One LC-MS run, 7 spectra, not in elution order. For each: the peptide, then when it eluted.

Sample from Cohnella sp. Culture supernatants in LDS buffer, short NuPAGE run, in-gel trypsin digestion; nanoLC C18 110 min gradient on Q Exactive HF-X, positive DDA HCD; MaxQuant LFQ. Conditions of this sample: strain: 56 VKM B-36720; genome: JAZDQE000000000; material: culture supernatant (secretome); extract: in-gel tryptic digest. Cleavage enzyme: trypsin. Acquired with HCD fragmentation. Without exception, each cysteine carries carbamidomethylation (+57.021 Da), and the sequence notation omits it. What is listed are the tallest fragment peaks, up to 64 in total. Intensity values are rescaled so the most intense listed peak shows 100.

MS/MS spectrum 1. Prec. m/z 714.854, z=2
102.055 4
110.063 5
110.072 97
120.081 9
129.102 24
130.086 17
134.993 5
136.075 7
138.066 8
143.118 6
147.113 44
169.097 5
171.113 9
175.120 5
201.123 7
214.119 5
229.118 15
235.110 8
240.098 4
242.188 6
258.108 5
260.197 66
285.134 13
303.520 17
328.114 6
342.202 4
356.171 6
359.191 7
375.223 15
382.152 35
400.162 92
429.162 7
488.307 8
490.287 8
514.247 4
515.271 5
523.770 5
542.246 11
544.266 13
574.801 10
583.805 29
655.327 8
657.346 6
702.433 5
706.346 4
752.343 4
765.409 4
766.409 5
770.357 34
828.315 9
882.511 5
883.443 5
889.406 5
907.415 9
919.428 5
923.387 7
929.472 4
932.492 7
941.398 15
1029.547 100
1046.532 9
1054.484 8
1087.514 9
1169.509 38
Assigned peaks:
102.06: immonium E
110.07: immonium H
120.08: immonium F
129.10: y1-H2O
130.09: y1-NH3
147.11: y1
201.12: internal EV-CO
229.12: internal EV
235.11: a2
285.13: internal FH
328.11: internal PDD
342.20: internal IEV
375.22: y3
382.15: b3-H2O
400.16: b3
429.16: internal PDDT
488.31: y4
515.27: y9²⁺
542.25: internal PDDTI
574.80: y10-H2O²⁺
583.81: y10²⁺
655.33: internal PDDTII
657.35: y11²⁺
702.43: y6
706.35: parent-NH3²⁺
828.32: b7
923.39: b8-H2O
932.49: y8
941.40: b8
1029.55: y9
1054.48: b9
ID: DFHPDDTIIEVK
Est. probability: 0.99
Competing matches: none
RT: 50.2 min

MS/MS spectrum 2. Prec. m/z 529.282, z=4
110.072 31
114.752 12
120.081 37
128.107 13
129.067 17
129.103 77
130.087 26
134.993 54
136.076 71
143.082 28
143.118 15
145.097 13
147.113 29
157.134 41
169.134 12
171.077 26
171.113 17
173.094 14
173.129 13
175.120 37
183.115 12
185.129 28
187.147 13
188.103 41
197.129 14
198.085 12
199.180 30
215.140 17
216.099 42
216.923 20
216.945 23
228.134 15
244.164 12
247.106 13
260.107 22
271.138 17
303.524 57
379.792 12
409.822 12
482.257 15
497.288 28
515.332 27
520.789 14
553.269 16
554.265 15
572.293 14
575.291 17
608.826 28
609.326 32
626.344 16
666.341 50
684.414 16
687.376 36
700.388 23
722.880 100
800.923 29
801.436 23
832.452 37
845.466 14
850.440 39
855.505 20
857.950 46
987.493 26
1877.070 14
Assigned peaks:
110.07: immonium H
136.08: immonium Y
145.10: internal TA-CO
157.13: internal AL-CO
173.09: internal TA
175.12: y1
185.13: internal AL
188.10: a2
198.09: b2-H2O
216.10: b2
228.13: internal LN
482.26: y12³⁺
515.33: y4
553.27: b6-H2O
554.27: b6-NH3
572.29: y15³⁺
608.83: y10²⁺
609.33: b17³⁺
666.34: y11²⁺
687.38: y6
722.88: y12²⁺
800.92: y14²⁺
850.44: y7
857.95: y15²⁺
987.49: y8
ID: NTALNGVLDTKHYGDILNR
Est. probability: 0.99
Competing matches: none
RT: 49.1 min

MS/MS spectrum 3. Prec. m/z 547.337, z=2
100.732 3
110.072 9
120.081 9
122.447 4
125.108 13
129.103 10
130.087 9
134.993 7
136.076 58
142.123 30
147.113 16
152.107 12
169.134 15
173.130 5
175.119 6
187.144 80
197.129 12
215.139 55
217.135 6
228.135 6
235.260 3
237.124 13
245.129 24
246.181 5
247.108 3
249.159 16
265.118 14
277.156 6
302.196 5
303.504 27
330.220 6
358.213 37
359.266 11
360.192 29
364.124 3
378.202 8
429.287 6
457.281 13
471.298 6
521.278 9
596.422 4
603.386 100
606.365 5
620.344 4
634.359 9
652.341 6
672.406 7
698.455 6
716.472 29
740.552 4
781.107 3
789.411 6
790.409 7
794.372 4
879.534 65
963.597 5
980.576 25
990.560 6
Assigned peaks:
120.08: immonium F
129.10: y1-H2O
130.09: y1-NH3
136.08: immonium Y
147.11: y1
187.14: a2
197.13: b2-H2O
215.14: b2
217.14: internal PF-CO
237.12: internal TY-CO
245.13: internal PF
246.18: y2
247.11: internal TY-H2O
249.16: internal YL-CO
265.12: internal TY
277.16: internal YL
302.20: y5²⁺
358.21: internal LPF
359.27: y3
360.19: b3-H2O
378.20: b3
457.28: internal PFIV
471.30: internal LPFI
521.28: internal YLPF
603.39: y5
716.47: y6
879.53: y7
980.58: y8
ID: LTYLPFIVK
Est. probability: 0.99
Competing matches: none
RT: 59.0 min

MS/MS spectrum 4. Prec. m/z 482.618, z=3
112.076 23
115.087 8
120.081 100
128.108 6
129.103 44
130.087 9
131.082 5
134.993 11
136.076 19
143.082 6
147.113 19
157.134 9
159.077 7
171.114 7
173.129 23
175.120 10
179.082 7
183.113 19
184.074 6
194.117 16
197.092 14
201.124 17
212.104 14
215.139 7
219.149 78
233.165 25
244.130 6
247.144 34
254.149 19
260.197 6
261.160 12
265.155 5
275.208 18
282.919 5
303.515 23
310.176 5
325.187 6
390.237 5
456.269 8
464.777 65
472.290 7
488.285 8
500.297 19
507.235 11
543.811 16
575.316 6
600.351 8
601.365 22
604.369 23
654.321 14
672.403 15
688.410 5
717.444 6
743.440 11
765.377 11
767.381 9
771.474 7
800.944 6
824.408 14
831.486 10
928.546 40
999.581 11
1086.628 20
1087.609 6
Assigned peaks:
120.08: immonium F
129.10: y1-H2O
130.09: y1-NH3
131.08: internal SA-CO
147.11: y1
159.08: internal SA
173.13: internal LS-CO
183.11: internal LS-H2O
201.12: internal LS
212.10: internal PN
215.14: internal IT
219.15: a2
233.17: internal FL-CO
244.13: internal DK
247.14: b2
261.16: internal FL
275.21: y2
325.19: internal PNI
390.24: y3
456.27: y8-NH3²⁺
464.78: y8²⁺
500.30: y9²⁺
543.81: y10²⁺
600.35: y11²⁺
604.37: y5
717.44: y6
831.49: y7
928.55: y8
999.58: y9
1086.63: y10
ID: VFLSAPNITLDKK
Est. probability: 0.99
Competing matches: none
RT: 48.9 min

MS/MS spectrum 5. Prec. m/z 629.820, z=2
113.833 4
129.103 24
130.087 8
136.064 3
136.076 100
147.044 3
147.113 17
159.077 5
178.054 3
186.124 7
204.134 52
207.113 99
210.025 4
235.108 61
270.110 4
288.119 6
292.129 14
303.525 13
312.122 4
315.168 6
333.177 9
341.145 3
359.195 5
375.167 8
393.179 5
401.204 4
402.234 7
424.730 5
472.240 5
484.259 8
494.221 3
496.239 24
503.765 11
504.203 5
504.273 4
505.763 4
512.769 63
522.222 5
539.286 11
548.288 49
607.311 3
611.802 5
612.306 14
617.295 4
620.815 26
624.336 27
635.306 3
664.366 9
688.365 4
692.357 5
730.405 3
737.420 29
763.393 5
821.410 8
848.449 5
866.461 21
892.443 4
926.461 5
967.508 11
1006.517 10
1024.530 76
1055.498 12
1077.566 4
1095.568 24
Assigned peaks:
129.10: y1-H2O
130.09: y1-NH3
136.08: immonium Y
147.11: y1
159.08: internal GT
186.12: y2-H2O
204.13: y2
207.11: a2
235.11: b2
270.11: internal GTE-H2O
288.12: internal GTE
292.13: b3
315.17: y3-H2O
333.18: y3
375.17: b4-H2O
393.18: b4
401.20: internal GTEI
424.73: y7-H2O²⁺
484.26: y8²⁺
494.22: a5
496.24: y4
503.77: y9-H2O²⁺
512.77: y9²⁺
522.22: b5
539.29: y10-H2O²⁺
548.29: y10²⁺
607.31: y5-NH3
617.30: b6-H2O
620.82: parent-H2O²⁺
624.34: y5
635.31: b6
737.42: y6
763.39: b7
848.45: y7-H2O
866.46: y7
926.46: b8
967.51: y8
1006.52: y9-H2O
1024.53: y9
1055.50: b9
1077.57: y10-H2O
1095.57: y10
ID: YAGTEIKYEGK
Est. probability: 0.99
Competing matches: none
RT: 30.6 min

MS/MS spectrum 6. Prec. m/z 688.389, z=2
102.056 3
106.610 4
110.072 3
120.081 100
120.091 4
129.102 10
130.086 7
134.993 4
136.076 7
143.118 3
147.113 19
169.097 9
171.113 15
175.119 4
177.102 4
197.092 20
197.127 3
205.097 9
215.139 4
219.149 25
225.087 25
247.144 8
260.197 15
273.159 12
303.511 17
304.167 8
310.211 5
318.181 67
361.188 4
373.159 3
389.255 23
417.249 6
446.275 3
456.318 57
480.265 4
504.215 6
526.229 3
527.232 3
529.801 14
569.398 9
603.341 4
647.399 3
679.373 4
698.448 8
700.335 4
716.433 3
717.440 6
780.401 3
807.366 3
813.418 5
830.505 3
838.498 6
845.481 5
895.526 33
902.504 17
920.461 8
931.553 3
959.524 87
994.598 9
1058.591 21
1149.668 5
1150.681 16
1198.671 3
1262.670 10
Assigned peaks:
102.06: immonium E
120.08: immonium F
129.10: y1-H2O
130.09: y1-NH3
143.12: a2
147.11: y1
171.11: b2
177.10: internal GF-CO
197.13: internal PV
205.10: internal GF
219.15: internal FV-CO
247.14: internal FV
260.20: y2
304.17: internal GFV
310.21: internal LPV
318.18: b3
361.19: internal GFVG
389.26: a4
417.25: b4
456.32: y4
480.27: y9²⁺
529.80: y10²⁺
569.40: y5
698.45: y6
807.37: b8
845.48: y7
895.53: y9-CH4SO
902.50: y8
920.46: b9
959.52: y9
994.60: y10-CH4SO
1058.59: y10
ID: IGFVGGM[+15.9949]ELPVIK
Est. probability: 0.99
Competing matches: none
RT: 55.1 min

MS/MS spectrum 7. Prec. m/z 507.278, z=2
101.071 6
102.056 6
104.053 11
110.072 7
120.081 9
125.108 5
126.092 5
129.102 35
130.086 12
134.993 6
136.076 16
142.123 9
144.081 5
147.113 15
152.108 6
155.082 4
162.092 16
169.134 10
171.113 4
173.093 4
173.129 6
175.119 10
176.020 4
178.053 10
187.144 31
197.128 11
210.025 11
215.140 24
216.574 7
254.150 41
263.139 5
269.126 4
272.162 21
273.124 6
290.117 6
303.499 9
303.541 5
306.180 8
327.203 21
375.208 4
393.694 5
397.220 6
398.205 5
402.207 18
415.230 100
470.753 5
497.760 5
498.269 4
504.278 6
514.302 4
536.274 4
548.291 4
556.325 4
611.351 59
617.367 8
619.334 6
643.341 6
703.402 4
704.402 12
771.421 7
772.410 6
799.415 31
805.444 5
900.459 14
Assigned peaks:
104.05: immonium M
129.10: y1-H2O
130.09: y1-NH3
147.11: y1
155.08: internal PG
187.14: a2
197.13: b2-H2O
215.14: b2
254.15: b3-H2O
269.13: internal PGN
272.16: b3
290.12: internal TGM
306.18: y6²⁺
397.22: y4-H2O
398.21: y4-NH3
415.23: y4
498.27: parent-H2O²⁺
514.30: y5
611.35: y6
799.42: y8
900.46: y9
ID: LTGMPVPGNK
Est. probability: 0.99
Competing matches: none
RT: 38.3 min